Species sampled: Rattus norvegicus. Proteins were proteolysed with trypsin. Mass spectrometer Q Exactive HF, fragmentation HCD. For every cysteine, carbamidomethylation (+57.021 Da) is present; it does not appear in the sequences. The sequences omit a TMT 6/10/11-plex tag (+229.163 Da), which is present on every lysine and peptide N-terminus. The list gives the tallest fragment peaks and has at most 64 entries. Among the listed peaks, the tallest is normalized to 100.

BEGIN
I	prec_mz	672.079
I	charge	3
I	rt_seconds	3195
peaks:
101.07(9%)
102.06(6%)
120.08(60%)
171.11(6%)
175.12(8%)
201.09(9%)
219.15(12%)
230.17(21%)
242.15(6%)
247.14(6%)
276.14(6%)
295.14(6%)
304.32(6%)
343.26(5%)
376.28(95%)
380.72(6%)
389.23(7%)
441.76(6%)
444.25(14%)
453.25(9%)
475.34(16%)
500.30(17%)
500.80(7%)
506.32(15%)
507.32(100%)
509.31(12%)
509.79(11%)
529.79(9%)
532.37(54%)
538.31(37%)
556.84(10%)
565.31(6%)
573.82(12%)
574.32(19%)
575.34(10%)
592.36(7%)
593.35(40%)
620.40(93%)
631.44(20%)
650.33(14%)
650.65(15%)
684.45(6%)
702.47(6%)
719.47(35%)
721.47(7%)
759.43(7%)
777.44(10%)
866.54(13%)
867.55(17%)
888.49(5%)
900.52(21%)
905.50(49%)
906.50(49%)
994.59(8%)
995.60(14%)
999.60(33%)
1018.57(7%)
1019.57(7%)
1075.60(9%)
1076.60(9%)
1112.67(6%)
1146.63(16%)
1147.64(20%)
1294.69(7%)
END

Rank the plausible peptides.
VILESEVIAEAVGVK
Confidence: 99%

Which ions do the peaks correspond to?
376.28 y1, 475.34 y2, 532.37 y3, 631.44 y4, 702.47 y5, 684.45 b4, 900.52 b6, 999.60 b7, 1112.67 b8, 102.06 Imm-E, 230.17 whole tag
Looks chimeric with: LYSPSQIGAFVLMK, 3+, precursor 671.39. Ions: 506.32 b2, 507.32 y2, 593.35 b3, 620.40 y3, 719.47 y4, 777.44 b5, 866.54 y5, 905.50 b6, 994.59 y7, 1018.57 b7, 1075.60 b8, 1146.63 b9